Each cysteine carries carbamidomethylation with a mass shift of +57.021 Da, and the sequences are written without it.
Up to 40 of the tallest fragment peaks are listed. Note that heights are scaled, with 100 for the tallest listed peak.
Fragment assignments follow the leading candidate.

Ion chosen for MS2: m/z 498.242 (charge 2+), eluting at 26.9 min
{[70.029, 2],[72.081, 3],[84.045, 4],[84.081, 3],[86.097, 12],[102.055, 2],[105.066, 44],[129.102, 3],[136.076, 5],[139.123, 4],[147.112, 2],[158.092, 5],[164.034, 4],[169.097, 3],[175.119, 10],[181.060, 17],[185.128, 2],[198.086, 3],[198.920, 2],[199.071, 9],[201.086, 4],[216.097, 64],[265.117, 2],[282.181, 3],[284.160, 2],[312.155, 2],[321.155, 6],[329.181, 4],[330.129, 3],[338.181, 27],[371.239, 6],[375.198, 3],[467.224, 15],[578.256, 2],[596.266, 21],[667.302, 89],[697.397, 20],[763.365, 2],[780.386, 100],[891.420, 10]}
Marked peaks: y1 +R = 175.12 | y2 +Y = 338.18 | y3 +E = 467.22 | y4 +E = 596.27 | y5 +A = 667.30 | y6 +I = 780.39 | b2 +SQ = 216.10 | b3 +I = 329.18 | y1-NH3 = 158.09 | y2-NH3 = 321.16 | y4-H2O = 578.26 | y6-NH3 = 763.37 | y7-NH3 = 891.42 | b2-H2O = 198.09 | b2-NH3 = 199.07 | b3-NH3 = 312.16 | int. IA = 185.13 | int. AE = 201.09 | int. AEE = 330.13 | Imm-E-H2O = 84.05 | Imm-L/I = 86.10 | Imm-E = 102.06 | Imm-Y = 136.08
Sequence: SQIAEEYR (0.99)
PTMs: none | Chemical formula: C42H66N12O16 | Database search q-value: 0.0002 | Organism: Schistosoma mansoni | Order not shown by the fragments: S1-Q2

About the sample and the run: Origin (species): Schistosoma mansoni. Experimental condition: material: esophageal fragment of adult worm; time: adult, 45 days after mouse infection. Proteins were subjected to digestion with trypsin. Run on Q Exactive HF.